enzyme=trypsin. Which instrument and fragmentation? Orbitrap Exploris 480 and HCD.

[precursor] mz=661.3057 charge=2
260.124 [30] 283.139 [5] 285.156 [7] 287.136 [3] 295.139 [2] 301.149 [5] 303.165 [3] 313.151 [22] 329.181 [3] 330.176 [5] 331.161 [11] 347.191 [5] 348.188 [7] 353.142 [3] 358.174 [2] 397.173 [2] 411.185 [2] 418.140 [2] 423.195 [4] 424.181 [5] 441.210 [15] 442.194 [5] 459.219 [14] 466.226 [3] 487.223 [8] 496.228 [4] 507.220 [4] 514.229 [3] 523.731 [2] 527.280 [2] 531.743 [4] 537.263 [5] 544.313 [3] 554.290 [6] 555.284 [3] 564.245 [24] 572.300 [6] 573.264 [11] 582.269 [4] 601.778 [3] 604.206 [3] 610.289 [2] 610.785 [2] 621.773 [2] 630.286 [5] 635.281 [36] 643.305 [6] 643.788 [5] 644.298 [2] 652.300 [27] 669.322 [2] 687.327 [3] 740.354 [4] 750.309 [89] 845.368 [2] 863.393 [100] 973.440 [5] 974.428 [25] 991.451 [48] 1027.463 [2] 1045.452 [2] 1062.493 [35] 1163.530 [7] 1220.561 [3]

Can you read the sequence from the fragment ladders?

The neutral mass calculated from the precursor m/z 661.3057 and charge 2+ is 1320.597 Da.

y ladder as read from the C-terminus, with water plus a proton (19.018) as the base:
y ion 347.191: +328.173 = a gap, not read here
y ion 507.220: +160.029 = C(+57.02)
y ion 564.245: +57.025 = G
y ion 635.281: +71.036 = A
y ion 750.309: +115.028 = D
y ion 863.393: +113.084 = L/I
y ion 991.451: +128.058 = Q
y ion 1062.493: +71.042 = A
y ion 1163.530: +101.037 = T
y ion 1220.561: +57.031 = G
The whole peptide (MH+) lies 101.04 above the last y ion, matching T

b ions: N-terminus first, starting mass one proton (1.007):
b ion 260.124: +259.117 = tentatively C(+57.02) + V, or K + M, or M + Q, order unknown
b ion 331.161: +71.037 = A
b ion 459.219: +128.058 = Q
b ion 572.300: +113.081 = L/I
b ion 687.327: +115.027 = D

These singly charged ions give only part of the sequence: TGTAQLDAGC[+57.0215](328.173 Da). Mass does not tell L from I, so L stands for either.

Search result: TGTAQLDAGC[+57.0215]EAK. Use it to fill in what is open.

328.173 = EAK (calculated 328.175)
Total: 1320.598 Da calculated, 1320.597 Da from the precursor.

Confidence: very high, 99%
Identified fragments:
b3+ 260.12
internal TAQ-H2O 283.14
internal TAQ 301.15
a4+ 303.17
b4-H2O+ 313.15
y3-H2O+ 329.18
b4+ 331.16
y3+ 347.19
internal GTAQ 358.17
internal AGC[+57.0215]E 418.14
y8-H2O++ 423.20
b5-H2O+ 441.21
b5-NH3+ 442.19
b5+ 459.22
y9-H2O++ 487.22
y9++ 496.23
y4+ 507.22
y10++ 531.74
a6+ 544.31
b6-H2O+ 554.29
b6-NH3+ 555.28
y5+ 564.25
b6+ 572.30
y11-H2O++ 573.26
y11++ 582.27
y12-H2O++ 601.78
y12++ 610.79
y6+ 635.28
prec-H2O++ 652.30
b7-H2O+ 669.32
b7+ 687.33
b8-H2O+ 740.35
y7+ 750.31
y8-H2O+ 845.37
y8+ 863.39
y9-H2O+ 973.44
y9-NH3+ 974.43
y9+ 991.45
y10-NH3+ 1045.45
y10+ 1062.49
y11+ 1163.53
y12+ 1220.56